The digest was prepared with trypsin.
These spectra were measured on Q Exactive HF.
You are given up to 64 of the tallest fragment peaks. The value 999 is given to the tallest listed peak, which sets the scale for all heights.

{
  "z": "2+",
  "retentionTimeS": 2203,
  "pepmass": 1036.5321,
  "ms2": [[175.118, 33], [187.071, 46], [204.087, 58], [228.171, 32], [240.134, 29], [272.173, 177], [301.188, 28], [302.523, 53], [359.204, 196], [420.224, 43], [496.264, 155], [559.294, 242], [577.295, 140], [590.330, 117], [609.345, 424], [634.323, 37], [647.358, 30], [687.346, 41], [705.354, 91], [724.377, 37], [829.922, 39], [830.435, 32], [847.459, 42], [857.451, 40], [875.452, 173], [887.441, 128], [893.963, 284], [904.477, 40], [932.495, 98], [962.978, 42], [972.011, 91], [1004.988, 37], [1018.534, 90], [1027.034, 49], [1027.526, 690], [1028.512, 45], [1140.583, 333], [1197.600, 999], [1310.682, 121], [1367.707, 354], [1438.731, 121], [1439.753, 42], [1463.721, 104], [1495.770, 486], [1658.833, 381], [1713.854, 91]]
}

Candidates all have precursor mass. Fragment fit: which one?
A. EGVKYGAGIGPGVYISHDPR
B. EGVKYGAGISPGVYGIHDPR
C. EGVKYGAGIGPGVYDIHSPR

Option C. Matching b and y ions: 20 for A, 16 for B and 25 for C.

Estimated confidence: high
Annotated peaks:
ion	m/z
y11	1197.600
precursor-H2O²⁺	1027.526
y15	1495.770
y5	609.345
y16	1658.833
y13	1367.707
y10	1140.583
y17²⁺	893.963
b5-H2O	559.294
y3	359.204
y2	272.173
b9	875.452
y4	496.264
b5	577.295
y7	887.441
y12	1310.682
y14	1438.731
b15	1463.721
b10	932.495
y19²⁺	972.011
b7	705.354
b17	1713.854
b2	187.071
internal KYGA	420.224
b7-H2O	687.346
b9-H2O	857.451
y16²⁺	829.922
y6	724.377
b6	634.323
y1	175.118
internal VK	228.171